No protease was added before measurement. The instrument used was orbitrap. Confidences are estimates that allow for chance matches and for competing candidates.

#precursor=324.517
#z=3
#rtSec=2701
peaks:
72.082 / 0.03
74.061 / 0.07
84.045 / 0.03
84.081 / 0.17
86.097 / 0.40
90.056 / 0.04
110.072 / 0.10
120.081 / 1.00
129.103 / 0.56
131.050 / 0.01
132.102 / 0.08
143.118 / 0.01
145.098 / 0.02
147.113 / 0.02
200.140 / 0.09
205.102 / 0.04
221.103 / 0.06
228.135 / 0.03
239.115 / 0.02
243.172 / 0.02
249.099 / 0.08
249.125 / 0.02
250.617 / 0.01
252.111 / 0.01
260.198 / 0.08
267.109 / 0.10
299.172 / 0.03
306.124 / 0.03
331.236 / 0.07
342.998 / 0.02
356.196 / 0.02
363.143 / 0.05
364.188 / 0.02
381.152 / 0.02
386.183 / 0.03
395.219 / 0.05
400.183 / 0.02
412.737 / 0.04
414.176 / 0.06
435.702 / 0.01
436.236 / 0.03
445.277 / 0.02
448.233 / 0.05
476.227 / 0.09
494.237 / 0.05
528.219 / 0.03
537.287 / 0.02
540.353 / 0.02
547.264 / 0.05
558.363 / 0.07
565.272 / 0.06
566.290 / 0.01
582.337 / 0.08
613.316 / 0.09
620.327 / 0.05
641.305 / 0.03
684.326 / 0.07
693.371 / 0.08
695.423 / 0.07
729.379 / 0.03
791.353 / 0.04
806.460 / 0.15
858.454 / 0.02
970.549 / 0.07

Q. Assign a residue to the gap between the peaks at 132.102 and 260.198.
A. Observed difference: 128.096. Matching residue: lysine (K). Residue mass: 128.095.

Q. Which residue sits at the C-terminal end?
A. Leucine or isoleucine, i.e. L/I.

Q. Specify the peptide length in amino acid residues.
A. Residue count: 9.

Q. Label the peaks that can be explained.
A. y1 +L 132.102; y2 +K 260.198; y3 +A 331.236; y6 +GGL 558.363; y7 +H 695.423; y8++ +E 412.737; b3 +FEH 414.176; b5 +GG 528.219; b6 +L 641.305; y2-NH3 243.172; y8-H2O 806.460; a2 249.125; a3 386.183; a6 613.316; int AK 200.140; int GGL 228.135; int EH-CO 239.115; int EH-H2O 249.099; int HGG 252.111; int EH 267.109; int GGLA 299.172; int EHGG 381.152; E-H2O immonium 84.045; K-NH3 immonium 84.081; L/I immonium 86.097; H immonium 110.072; F immonium 120.081

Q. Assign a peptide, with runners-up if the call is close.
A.
1) FEHGGLAKL [99%]

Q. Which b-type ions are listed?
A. b3, b5 and b6.

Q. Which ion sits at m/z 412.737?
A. The peak at m/z 412.737 belongs to y8++, i.e. the last 8 residues (EHGGLAKL), charge 2+.

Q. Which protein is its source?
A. Protein bicaudal D homolog 2 (BICD2, Q8TD16), residues 303 to 311.